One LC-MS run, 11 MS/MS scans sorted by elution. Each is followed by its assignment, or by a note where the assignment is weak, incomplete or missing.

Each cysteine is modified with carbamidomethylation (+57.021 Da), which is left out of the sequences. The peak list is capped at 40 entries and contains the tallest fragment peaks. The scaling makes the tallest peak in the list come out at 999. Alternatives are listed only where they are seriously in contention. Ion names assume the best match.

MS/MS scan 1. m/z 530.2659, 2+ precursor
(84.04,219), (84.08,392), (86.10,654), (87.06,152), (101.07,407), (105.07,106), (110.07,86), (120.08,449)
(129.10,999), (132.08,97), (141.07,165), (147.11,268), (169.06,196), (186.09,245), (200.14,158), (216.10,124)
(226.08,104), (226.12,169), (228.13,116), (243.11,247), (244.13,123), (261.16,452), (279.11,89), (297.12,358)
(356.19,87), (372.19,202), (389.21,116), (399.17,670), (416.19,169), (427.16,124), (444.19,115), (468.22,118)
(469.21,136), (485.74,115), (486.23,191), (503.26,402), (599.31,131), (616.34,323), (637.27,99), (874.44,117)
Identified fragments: nothing assigned
Call: not identified

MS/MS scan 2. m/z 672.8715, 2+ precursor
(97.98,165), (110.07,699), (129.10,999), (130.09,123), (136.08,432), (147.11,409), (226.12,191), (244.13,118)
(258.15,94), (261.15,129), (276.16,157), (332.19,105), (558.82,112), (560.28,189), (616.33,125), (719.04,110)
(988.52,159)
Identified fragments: nothing assigned
Call: unidentified

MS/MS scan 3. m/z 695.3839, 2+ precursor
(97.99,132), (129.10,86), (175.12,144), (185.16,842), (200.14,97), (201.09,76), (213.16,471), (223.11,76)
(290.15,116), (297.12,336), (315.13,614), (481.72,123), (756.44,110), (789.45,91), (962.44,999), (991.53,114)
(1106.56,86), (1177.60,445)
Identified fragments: 129.10 -> y1-H2O, 185.16 -> a2, 213.16 -> b2, 789.45 -> y8, 991.53 -> y10, 1106.56 -> y11, 1177.60 -> y12
Call: VIADTTGAATTQLK [0.90]
Formula: C59H104N16O22

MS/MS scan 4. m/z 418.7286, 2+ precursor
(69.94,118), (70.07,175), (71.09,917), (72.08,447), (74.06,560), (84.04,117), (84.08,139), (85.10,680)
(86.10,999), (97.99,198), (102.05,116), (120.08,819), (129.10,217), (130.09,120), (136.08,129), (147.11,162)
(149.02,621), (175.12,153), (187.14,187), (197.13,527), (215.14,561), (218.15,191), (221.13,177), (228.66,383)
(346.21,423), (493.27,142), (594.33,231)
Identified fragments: 74.06 -> T immonium, 84.04 -> E-H2O immonium, 84.08 -> K-NH3 immonium, 86.10 -> L/I immonium, 102.05 -> a1, 120.08 -> F immonium, 129.10 -> y1-H2O, 130.09 -> y1-NH3, 147.11 -> y1, 215.14 -> a2, 218.15 -> y2, 346.21 -> y4, 493.27 -> y5, 594.33 -> y6
Call: EITFGAAK [0.95]
Formula: C38H61N9O12

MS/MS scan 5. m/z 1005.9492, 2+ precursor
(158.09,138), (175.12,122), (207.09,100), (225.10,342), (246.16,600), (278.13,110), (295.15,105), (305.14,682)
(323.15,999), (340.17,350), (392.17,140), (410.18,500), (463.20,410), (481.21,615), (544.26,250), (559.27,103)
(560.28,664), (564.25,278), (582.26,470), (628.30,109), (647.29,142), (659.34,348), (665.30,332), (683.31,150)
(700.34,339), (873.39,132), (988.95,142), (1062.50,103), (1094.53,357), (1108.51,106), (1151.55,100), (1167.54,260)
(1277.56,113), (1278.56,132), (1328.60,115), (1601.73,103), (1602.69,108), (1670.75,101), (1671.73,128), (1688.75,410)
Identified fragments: nothing assigned
Call: none found

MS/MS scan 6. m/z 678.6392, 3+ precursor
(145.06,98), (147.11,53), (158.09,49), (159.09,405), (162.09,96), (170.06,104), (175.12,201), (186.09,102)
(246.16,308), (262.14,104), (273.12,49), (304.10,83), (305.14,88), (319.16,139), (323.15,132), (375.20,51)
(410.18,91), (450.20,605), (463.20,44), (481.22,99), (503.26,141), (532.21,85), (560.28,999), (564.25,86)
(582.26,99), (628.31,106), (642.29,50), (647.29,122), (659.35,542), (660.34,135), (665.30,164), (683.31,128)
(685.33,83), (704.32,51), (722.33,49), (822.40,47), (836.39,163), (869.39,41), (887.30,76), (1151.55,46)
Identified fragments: nothing assigned
Call: no confident match

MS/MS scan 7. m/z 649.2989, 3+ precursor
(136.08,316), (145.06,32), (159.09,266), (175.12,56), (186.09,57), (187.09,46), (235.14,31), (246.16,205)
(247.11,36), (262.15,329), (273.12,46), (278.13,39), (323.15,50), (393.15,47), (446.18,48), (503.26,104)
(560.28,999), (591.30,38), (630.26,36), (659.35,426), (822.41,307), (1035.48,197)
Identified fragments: nothing assigned
Call: unidentified

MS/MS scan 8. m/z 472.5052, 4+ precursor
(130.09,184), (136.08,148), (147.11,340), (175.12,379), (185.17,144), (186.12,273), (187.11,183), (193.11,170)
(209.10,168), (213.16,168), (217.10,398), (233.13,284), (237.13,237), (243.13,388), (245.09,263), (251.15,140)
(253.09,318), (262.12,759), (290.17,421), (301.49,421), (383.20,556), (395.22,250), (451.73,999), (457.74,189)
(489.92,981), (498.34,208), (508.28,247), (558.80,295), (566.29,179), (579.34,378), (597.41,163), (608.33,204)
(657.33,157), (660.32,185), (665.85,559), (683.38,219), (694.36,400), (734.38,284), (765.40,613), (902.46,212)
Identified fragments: nothing assigned
Call: none found

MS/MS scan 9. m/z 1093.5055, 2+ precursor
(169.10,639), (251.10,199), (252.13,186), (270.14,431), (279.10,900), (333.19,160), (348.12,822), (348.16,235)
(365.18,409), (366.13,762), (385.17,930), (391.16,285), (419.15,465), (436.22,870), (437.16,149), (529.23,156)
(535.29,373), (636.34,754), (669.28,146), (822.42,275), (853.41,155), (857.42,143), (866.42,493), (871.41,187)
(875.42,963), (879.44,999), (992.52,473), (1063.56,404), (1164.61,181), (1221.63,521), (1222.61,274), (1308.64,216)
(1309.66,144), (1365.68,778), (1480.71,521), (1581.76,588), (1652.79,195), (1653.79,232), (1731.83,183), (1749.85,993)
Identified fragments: nothing assigned
Call: no peptide assigned

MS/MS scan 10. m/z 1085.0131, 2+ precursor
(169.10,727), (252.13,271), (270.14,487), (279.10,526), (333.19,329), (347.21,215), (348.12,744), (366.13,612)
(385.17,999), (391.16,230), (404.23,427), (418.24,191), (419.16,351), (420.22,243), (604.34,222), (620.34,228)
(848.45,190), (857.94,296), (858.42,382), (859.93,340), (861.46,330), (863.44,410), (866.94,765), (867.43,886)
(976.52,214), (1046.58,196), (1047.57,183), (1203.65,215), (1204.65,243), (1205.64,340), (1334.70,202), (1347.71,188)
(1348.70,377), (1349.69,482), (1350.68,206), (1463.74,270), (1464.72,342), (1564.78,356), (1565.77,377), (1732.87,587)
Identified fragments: nothing assigned
Call: none found

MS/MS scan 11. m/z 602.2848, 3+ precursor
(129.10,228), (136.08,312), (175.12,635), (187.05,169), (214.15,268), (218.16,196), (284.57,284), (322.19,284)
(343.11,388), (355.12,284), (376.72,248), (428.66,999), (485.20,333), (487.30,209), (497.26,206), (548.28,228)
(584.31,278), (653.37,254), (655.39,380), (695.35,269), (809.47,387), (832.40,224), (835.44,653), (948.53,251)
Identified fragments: nothing assigned
Call: no confident match

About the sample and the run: organism=Caenorhabditis elegans. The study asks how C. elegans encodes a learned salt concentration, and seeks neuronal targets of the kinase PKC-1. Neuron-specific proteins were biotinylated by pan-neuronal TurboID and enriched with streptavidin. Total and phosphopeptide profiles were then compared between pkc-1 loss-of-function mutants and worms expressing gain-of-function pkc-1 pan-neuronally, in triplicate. Recorded for this sample: material: whole animals, neuronal proteins labelled by TurboID; genotype: pkc-1(nj3) loss of function; pan-neuronal TurboID; time: young adult; extract: streptavidin-enriched proteins, total peptides. Proteolysis was carried out with trypsin. Mass spectrometer: Q Exactive HF. Fragmentation method: HCD.